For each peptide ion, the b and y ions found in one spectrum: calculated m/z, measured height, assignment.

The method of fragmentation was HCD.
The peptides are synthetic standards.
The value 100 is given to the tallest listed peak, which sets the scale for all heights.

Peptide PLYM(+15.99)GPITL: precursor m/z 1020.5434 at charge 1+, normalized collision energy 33
211.144 ... 70 b2
233.150 ... 18 y2
374.207 ... 91 b3
443.286 ... 40 y4
500.308 ... 35 y5
521.243 ... 100 b4
578.264 ... 67 b5
647.343 ... 29 y6
675.317 ... 15 b6
788.401 ... 47 b7
810.407 ... 18 y7
889.449 ... 23 b8
923.491 ... 2 y8

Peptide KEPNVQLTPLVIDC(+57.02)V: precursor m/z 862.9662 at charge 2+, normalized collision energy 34
118.086 ... 3 y1
258.145 ... 7 b2
278.117 ... 100 y2
393.144 ... 27 y3
405.229 ... 1 b7++
455.753 ... 8 b8++
469.241 ... 3 b4
504.280 ... 9 b9++
506.228 ... 11 y4
560.822 ... 8 b10++
568.309 ... 16 b5
605.296 ... 4 y5
610.356 ... 6 b11++
696.367 ... 12 b6
809.452 ... 18 b7
815.433 ... 13 y7
910.499 ... 50 b8
916.481 ... 3 y8
1007.552 ... 2 b9
1120.636 ... 41 b10
1219.704 ... 35 b11
1332.789 ... 6 b12
1447.816 ... 3 b13

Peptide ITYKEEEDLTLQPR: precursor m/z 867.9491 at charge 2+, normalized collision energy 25
272.172 ... 71 y2
400.230 ... 43 y3
513.314 ... 14 y4
614.362 ... 43 y5
635.340 ... 29 b5
679.352 ... 71 y11++
727.446 ... 43 y6
760.883 ... 100 y12++
811.407 ... 43 y13++
842.473 ... 29 y7
971.516 ... 43 y8
1008.452 ... 29 b8
1100.558 ... 57 y9
1121.536 ... 14 b9
1229.601 ... 86 y10
1463.726 ... 14 b12

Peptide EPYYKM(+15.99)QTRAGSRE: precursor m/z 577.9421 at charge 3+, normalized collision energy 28
227.103 ... 6 b2
338.180 ... 4 y6++
388.704 ... 6 y7++
390.166 ... 4 b3
448.215 ... 21 y4
452.733 ... 15 y8++
519.252 ... 9 y5
526.251 ... 60 y9++
590.299 ... 100 y10++
671.830 ... 57 y11++
753.362 ... 53 y12++
801.888 ... 2 y13++

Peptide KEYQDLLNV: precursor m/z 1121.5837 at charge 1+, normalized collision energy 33
232.129 ... 10 y2
258.145 ... 21 b2
345.213 ... 4 y3
549.267 ... 29 b4
664.294 ... 100 b5
701.383 ... 4 y6
777.378 ... 81 b6
890.462 ... 78 b7
1004.505 ... 31 b8

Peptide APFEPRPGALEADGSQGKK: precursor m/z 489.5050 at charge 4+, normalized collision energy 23
147.113 ... 3 y1
169.097 ... 12 b2
302.674 ... 20 y6++
316.166 ... 3 b3
332.229 ... 3 y3
360.188 ... 3 y7++
395.706 ... 6 y8++
445.208 ... 10 b4
460.288 ... 3 y4
462.240 ... 1 b9++
504.271 ... 51 y15+++
518.782 ... 6 b10++
547.285 ... 12 y16+++
583.304 ... 12 b11++
596.308 ... 100 y17+++
604.341 ... 6 y6
618.822 ... 4 b12++
628.659 ... 35 y18+++
629.325 ... 17 y13++
676.336 ... 12 b13++
704.846 ... 4 b14++
719.368 ... 4 y7
755.902 ... 12 y15++
790.405 ... 3 y8

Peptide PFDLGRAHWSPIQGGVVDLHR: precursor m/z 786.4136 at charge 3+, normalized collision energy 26
175.119 ... 17 y1
425.262 ... 17 y3
540.772 ... 17 b9++
584.288 ... 100 b10++
595.836 ... 83 y11++
632.815 ... 33 b11++
639.357 ... 50 y5
689.357 ... 50 b12++
753.386 ... 67 b13++
852.469 ... 83 y8
894.458 ... 33 b8
966.989 ... 17 b18++
980.527 ... 67 y9
1057.056 ... 17 y19++
1080.537 ... 17 b9
1167.569 ... 33 b10
1190.664 ... 33 y11